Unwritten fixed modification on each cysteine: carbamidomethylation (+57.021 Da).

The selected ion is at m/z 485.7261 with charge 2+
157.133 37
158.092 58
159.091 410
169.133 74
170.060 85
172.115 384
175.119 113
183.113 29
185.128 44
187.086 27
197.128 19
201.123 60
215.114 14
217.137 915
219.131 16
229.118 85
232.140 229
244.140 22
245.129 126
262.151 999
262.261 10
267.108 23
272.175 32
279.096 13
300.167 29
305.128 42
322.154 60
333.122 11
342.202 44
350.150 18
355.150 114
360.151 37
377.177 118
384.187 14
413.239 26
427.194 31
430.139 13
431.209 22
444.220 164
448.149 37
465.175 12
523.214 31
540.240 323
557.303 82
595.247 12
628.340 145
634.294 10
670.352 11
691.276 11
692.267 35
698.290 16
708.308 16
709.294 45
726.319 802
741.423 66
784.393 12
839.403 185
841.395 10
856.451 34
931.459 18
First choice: MLWYDSR
Conf.: high
Also possible: none in contention
Chemical formula: C44H63N11O12S | Precursor mass error: -0.2 ppm | Intensity explained: 68% | Bond coverage: 6 of 6 | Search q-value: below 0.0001 | Protein: Oxidoreductase, FAD-binding protein (SPOA0208, Q5LL21) | Position in protein: 1-7 | Measured neutral mass: 969.438 Da | Order not shown by the fragments: none
Explained peaks:
157.133 37 unassigned
158.092 58 y(1)-NH3
159.091 410 Imm-W
169.133 74 unassigned
170.060 85 unassigned
172.115 384 unassigned
175.119 113 y(1)
183.113 29 unassigned
185.128 44 unassigned
187.086 27 unassigned
197.128 19 unassigned
201.123 60 unassigned
215.114 14 unassigned
217.137 915 a(2)
219.131 16 unassigned
229.118 85 unassigned
232.140 229 unassigned
244.140 22 y(2)-H2O
245.129 126 b(2)
262.151 999 y(2)
262.261 10 unassigned
267.108 23 unassigned
272.175 32 unassigned
279.096 13 internal YD
300.167 29 unassigned
305.128 42 unassigned
322.154 60 internal WY-CO
333.122 11 unassigned
342.202 44 unassigned
350.150 18 internal WY
355.150 114 y(5)-NH3 2+
360.151 37 y(3)-NH3
377.177 118 y(3)
384.187 14 unassigned
413.239 26 unassigned
427.194 31 unassigned
430.139 13 unassigned
431.209 22 b(3)
444.220 164 unassigned
448.149 37 unassigned
465.175 12 internal WYD
523.214 31 y(4)-NH3
540.240 323 y(4)
557.303 82 unassigned
595.247 12 unassigned
628.340 145 unassigned
634.294 10 unassigned
670.352 11 unassigned
691.276 11 unassigned
692.267 35 unassigned
698.290 16 unassigned
708.308 16 y(5)-H2O
709.294 45 b(5)
726.319 802 y(5)
741.423 66 unassigned
784.393 12 unassigned
839.403 185 y(6)
841.395 10 unassigned
856.451 34 unassigned
931.459 18 unassigned

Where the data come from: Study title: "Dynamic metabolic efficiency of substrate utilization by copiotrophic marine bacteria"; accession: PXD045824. Species in the dataset: Alteromonas macleodii and Ruegeria pomeroyi DSS-3. Conditions of this sample: strain: DSS-3; material: cells; medium: acetate. Digestion of the proteins employed trypsin. For these measurements the instrument was Orbitrap Fusion.